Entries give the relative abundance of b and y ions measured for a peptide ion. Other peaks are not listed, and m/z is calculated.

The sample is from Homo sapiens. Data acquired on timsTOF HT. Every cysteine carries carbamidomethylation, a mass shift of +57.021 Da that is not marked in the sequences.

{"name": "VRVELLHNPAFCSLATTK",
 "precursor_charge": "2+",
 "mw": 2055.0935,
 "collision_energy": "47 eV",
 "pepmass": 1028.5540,
 "mass": [420.245, 484.288, 533.329, 927.460, 961.558, 1095.550, 1209.593],
 "ab": [78, 96, 93, 61, 54, 63, 100],
 "assignment": ["y4+", "b4+", "y5+", "y8+", "b8+", "y10+", "y11+"]}

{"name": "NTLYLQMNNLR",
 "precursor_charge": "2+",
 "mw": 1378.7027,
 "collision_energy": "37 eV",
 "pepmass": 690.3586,
 "mass": [216.098, 288.203, 329.182, 402.246, 492.245, 516.289, 605.329, 647.329, 775.388, 888.472, 1051.535, 1164.619],
 "ab": [20, 17, 17, 13, 37, 60, 21, 39, 76, 62, 100, 40],
 "assignment": ["b2+", "y2+", "b3+", "y3+", "b4+", "y4+", "b5+", "y5+", "y6+", "y7+", "y8+", "y9+"]}

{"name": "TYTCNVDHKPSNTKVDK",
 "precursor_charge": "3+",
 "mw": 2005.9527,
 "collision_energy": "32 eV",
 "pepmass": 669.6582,
 "mass": [262.140, 265.118, 444.743, 526.197, 560.248, 577.320, 741.389, 821.404, 871.928, 873.417, 888.479, 930.931, 953.460, 991.394, 1016.573, 1153.632, 1268.659],
 "ab": [41, 47, 42, 37, 45, 28, 28, 74, 100, 41, 46, 35, 21, 31, 19, 17, 17],
 "assignment": ["y2+", "b2+", "y8++", "b4+", "b9++", "y10++", "y13++", "y14++", "y15++", "b15++", "y8+", "b16++", "y16++", "b8+", "y9+", "y10+", "y11+"]}

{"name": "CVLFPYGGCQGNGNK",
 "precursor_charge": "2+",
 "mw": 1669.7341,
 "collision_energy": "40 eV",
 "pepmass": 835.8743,
 "mass": [260.106, 318.177, 373.190, 432.220, 489.242, 520.259, 617.300, 617.312, 777.331, 780.375, 834.352, 837.396, 891.374, 1054.437, 1054.448, 1151.490, 1182.507, 1298.558, 1411.642],
 "ab": [57, 10, 100, 8, 7, 25, 11, 5, 10, 4, 5, 9, 11, 7, 9, 65, 5, 8, 10],
 "assignment": ["b2+", "y3+", "b3+", "y4+", "y5+", "b4+", "y6+", "b5+", "y7+", "b6+", "y8+", "b7+", "y9+", "y10+", "b9+", "y11+", "b10+", "y12+", "y13+"]}

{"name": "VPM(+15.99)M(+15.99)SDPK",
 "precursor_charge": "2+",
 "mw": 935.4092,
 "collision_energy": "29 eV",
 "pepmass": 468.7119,
 "mass": [244.166, 446.225, 491.199, 593.260, 693.258, 740.295, 837.348],
 "ab": [100, 24, 17, 31, 100, 28, 28],
 "assignment": ["y2+", "y4+", "b4+", "y5+", "b6+", "y6+", "y7+"]}

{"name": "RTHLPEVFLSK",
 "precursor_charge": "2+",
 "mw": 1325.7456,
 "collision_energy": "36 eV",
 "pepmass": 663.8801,
 "mass": [234.145, 347.229, 395.215, 494.297, 508.299, 593.366, 605.352, 734.394, 819.461, 833.463, 932.545, 980.531, 1069.604, 1093.615, 1180.647],
 "ab": [97, 70, 55, 46, 38, 53, 23, 62, 98, 100, 40, 82, 21, 35, 26],
 "assignment": ["y2+", "y3+", "b3+", "y4+", "b4+", "y5+", "b5+", "b6+", "y7+", "b7+", "y8+", "b8+", "y9+", "b9+", "b10+"]}